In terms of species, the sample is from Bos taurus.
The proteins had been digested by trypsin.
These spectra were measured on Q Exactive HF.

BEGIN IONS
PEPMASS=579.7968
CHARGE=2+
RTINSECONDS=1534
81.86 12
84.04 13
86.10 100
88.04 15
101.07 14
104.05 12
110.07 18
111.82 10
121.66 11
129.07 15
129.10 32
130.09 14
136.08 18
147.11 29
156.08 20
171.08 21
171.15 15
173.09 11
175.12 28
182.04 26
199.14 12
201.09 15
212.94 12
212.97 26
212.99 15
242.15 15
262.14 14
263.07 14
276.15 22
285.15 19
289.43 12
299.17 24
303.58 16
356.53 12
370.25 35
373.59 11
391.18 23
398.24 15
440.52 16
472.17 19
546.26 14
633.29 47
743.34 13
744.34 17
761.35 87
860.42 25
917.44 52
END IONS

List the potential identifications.
#1 GALGVQSANGER, 99%

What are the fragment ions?
175.12 is y1 | 546.26 is y5 | 633.29 is y6 | 761.35 is y7 | 860.42 is y8 | 917.44 is y9 | 129.07 is b2 | 242.15 is b3 | 299.17 is b4 | 398.24 is b5 | 743.34 is y7-H2O | 101.07 is a2 | 370.25 is a5 | 285.15 is int. GVQ | 84.04 is immonium E-H2O | 86.10 is immonium L/I

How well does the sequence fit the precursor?
theoretical_mz=579.7967; error=+0.1 ppm.

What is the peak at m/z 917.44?
You are looking at y9 at m/z 917.44, which corresponds to the last 9 residues (GVQSANGER), charge 1+.

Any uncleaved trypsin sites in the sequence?
No, none.